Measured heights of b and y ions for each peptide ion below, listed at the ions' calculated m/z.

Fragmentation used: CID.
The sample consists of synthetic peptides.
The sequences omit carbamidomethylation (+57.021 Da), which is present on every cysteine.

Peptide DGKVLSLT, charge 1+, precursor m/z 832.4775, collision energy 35
301.151 20 b3
400.219 120 b4
513.303 300 b5
532.334 10 y5
600.335 190 b6
660.429 50 y6
713.419 999 b7
717.451 110 y7

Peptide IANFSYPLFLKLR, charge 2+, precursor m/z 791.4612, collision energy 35
288.203 30 y2
299.171 40 b3
416.298 50 y3
443.797 30 y7^2+
446.240 30 b4
525.329 20 y8^2+
529.382 60 y4
533.272 20 b5
568.845 30 y9^2+
642.379 80 y10^2+
676.450 60 y5
696.335 50 b6
699.401 310 y11^2+
734.919 170 y12^2+
886.587 999 y7
1049.651 330 y8
1136.683 380 y9
1283.751 70 y10
1397.794 30 y11
1407.803 20 b12

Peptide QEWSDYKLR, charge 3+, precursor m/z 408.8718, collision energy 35
288.203 50 y2
290.184 999 y4^2+
347.698 50 y5^2+
391.214 360 y6^2+
416.298 20 y3
484.253 180 y7^2+
548.775 10 y8^2+
646.247 50 b5

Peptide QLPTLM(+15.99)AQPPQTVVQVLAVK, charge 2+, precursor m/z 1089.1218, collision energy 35
430.302 20 y4
553.334 10 b5
639.893 10 y12^2+
657.429 20 y6
700.370 10 b6
756.498 30 y7
771.407 30 b7
855.566 20 y8
899.466 240 b8
956.614 20 y9
968.550 539 y18^2+
996.518 10 b9
1025.093 40 y19^2+
1181.725 30 y11
1278.778 999 y12
1406.837 70 y13
1421.746 20 b13
1477.874 70 y14
1520.814 20 b14
1624.909 50 y15

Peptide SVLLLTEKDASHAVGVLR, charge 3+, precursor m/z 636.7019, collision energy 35
187.108 55 b2
288.203 33 y2
300.192 263 b3
376.232 263 y7^2+
387.271 33 y3
413.276 165 b4
419.748 66 y8^2+
442.776 22 b8^2+
444.293 373 y4
455.267 263 y9^2+
500.290 22 b9^2+
512.780 132 y10^2+
526.360 77 b5
535.808 33 b10^2+
543.361 581 y5
576.828 252 y11^2+
579.324 66 b11^2+
614.398 757 y6
627.408 373 b6
641.349 33 y12^2+
647.854 66 b12^2+
683.372 384 b13^2+
691.873 823 y13^2+
732.906 77 b14^2+
748.415 900 y14^2+
751.457 132 y7
756.450 33 b7
761.417 55 b15^2+
804.957 538 y15^2+
810.951 22 b16^2+
838.489 110 y8
861.499 999 y16^2+
867.493 44 b17^2+
884.545 22 b8
909.526 77 y9
911.033 55 y17^2+
999.572 241 b9
1024.553 99 y10
1070.609 44 b10
1152.648 22 y11
1157.641 99 b11

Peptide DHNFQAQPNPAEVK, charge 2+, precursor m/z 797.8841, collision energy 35
246.181 45 y2
253.093 121 b2
367.136 121 b3
375.224 30 y3
469.709 15 b8^2+
514.204 121 b4
541.285 15 y10^2+
543.314 227 y5
610.776 30 b11^2+
642.263 197 b5
657.357 45 y6
675.297 121 b12^2+
713.300 257 b6
724.831 106 b13^2+
740.371 318 y13^2+
754.409 999 y7
841.359 620 b7
882.468 136 y8
938.411 30 b8
953.505 379 y9
1052.454 136 b9
1081.564 197 y10
1220.544 45 b11
1228.632 212 y11
1342.675 242 y12
1349.587 136 b12
1448.655 91 b13

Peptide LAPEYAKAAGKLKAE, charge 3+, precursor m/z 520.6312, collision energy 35
575.335 105 y11^2+
688.383 999 y13^2+

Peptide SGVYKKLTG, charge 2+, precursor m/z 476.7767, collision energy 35
145.061 40 b2
177.087 210 y2
244.129 290 b3
290.171 40 y3
355.216 350 y6^2+
388.737 90 b7^2+
404.750 789 y7^2+
407.193 90 b4
418.266 330 y4
433.261 450 y8^2+
439.261 300 b8^2+
535.287 30 b5
546.361 480 y5
663.382 160 b6
709.424 999 y6
776.466 330 b7
808.493 60 y7

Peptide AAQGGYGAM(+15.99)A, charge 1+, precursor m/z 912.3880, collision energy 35
308.127 20 y3
365.149 40 y4
528.212 280 y5
548.246 390 b6
585.234 220 y6
605.268 120 b7
642.255 709 y7
676.305 679 b8
770.314 689 y8
823.340 999 b9
841.351 40 y9

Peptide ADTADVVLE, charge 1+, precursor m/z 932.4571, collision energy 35
288.119 20 b3
359.156 20 b4
459.281 20 y4
474.183 40 b5
573.251 310 b6
574.308 40 y5
672.320 919 b7
746.393 50 y7
785.404 999 b8